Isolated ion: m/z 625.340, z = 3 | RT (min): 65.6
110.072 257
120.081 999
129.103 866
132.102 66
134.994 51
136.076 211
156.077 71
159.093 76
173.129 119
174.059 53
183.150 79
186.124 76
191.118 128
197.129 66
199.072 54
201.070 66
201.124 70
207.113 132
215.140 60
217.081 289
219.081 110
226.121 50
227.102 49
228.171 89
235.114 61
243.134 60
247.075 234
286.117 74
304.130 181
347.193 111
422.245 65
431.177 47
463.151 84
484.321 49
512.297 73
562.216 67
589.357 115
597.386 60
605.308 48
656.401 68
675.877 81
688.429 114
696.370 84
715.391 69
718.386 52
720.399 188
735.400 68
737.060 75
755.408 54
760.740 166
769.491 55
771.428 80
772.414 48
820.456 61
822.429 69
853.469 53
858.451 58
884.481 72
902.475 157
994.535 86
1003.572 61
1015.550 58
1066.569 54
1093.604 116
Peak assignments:
132.102: y1+
994.535: b10+
1093.604: b11+
675.877: b13++
215.140: y2-H2O+
183.150: a2+
136.076: imm. Y
Sequence: PLGREAVEAAVKEAGYTI - 0.60 or none of these - 0.40

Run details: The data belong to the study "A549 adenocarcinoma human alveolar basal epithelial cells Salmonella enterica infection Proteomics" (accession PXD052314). The study's record names Escherichia coli and Homo sapiens. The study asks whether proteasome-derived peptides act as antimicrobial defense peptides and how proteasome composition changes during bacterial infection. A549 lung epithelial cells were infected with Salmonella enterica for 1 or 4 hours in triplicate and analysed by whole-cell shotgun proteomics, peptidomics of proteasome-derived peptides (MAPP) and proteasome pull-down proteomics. The sample: strain: A549; material: cells. Prep note: protease digestion skipped. Spectra were recorded on Orbitrap Exploris 480 using HCD fragmentation.